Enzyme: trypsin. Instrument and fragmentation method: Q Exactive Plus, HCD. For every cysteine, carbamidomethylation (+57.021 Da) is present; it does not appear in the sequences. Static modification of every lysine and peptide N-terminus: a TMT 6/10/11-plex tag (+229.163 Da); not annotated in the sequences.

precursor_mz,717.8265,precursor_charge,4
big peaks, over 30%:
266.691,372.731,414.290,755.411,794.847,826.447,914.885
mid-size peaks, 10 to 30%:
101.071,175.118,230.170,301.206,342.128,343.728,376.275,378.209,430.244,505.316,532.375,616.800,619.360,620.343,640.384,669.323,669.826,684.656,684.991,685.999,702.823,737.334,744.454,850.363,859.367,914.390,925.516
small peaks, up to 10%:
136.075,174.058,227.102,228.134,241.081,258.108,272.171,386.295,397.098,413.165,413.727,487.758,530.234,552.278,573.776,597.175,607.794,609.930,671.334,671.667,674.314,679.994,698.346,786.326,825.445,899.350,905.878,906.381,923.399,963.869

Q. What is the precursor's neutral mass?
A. 2867.277 Da, obtained as 4 × (m/z − 1.00728).

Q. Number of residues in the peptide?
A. 21 residues in total.

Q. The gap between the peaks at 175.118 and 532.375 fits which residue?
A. The difference is 357.257, which corresponds to lysine (K) with a TMT 6/10/11-plex tag, residue mass 357.258.

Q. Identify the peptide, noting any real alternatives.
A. AIPEDAVQEDS[+79.9663]GDEEDDPDKR
Probability correct: 99%

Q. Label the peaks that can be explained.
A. 101.071 (immonium Q), 175.118 (y1), 227.102 (internal PE), 228.134 (internal VQ), 230.170 (cleaved tag), 258.108 (internal QE), 266.691 (y2^2+), 301.206 (b1), 342.128 (internal PED), 372.731 (y4^2+), 386.295 (a2), 413.165 (internal PEDA), 414.290 (b2), 430.244 (y5^2+), 487.758 (y6^2+), 532.375 (y2), 552.278 (y7^2+), 607.794 (y8-H2O^2+), 616.800 (y8^2+), 640.384 (b4), 674.314 (y9^2+), 702.823 (y10^2+), 737.334 (y11-H3PO4^2+), 744.454 (y4), 755.411 (b5), 786.326 (y11^2+), 794.847 (y12-H3PO4^2+), 826.447 (b6), 859.367 (y13-H3PO4^2+), 899.350 (y13-H2O^2+), 923.399 (y14-H3PO4^2+), 925.516 (b7), 963.869 (y14-NH3^2+)

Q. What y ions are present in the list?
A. y1, y2, y4, y5, y6, y7, y8, y9, y10 and y11.